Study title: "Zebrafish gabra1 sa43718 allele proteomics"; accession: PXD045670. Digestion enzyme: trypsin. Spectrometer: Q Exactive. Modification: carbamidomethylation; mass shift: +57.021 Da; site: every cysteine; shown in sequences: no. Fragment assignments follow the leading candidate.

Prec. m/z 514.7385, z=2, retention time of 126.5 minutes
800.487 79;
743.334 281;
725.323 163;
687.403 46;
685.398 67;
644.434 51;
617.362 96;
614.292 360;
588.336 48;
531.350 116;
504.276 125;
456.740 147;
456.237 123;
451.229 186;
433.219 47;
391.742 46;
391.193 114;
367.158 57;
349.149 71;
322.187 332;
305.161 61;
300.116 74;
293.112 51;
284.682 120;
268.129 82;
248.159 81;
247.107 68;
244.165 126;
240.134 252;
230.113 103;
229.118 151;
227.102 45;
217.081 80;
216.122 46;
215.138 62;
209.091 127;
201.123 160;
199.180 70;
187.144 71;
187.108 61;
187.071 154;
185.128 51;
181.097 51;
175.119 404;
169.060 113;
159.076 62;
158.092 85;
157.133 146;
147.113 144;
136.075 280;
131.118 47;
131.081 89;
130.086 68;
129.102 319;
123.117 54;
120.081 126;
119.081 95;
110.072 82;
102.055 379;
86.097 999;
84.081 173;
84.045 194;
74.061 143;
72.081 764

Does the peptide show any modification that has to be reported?
No.

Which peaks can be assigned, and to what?
- y1, 175.119
- y2, 322.187
- y3, 451.229
- y4, 614.292
- y5, 743.334
- b2, 187.071
- y1-NH3, 158.092
- y2-NH3, 305.161
- y3-H2O, 433.219
- y5-H2O, 725.323
- b2-H2O, 169.060
- b3-H2O, 268.129
- a1, 102.055
- a2, 159.076
- internal VE-CO, 201.123
- internal VE, 229.118
- internal EY, 293.112
- imm(V), 72.081
- imm(E-H2O), 84.045
- imm(F), 120.081
- imm(Y), 136.075

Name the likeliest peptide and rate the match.
EGVEYEFR
How sure: 99%

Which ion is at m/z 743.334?
What appears at m/z 743.334 is y5, namely the last 5 residues (EYEFR), charge 1+.

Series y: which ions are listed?
y1, y2, y3, y4 and y5.

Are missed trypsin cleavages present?
None present.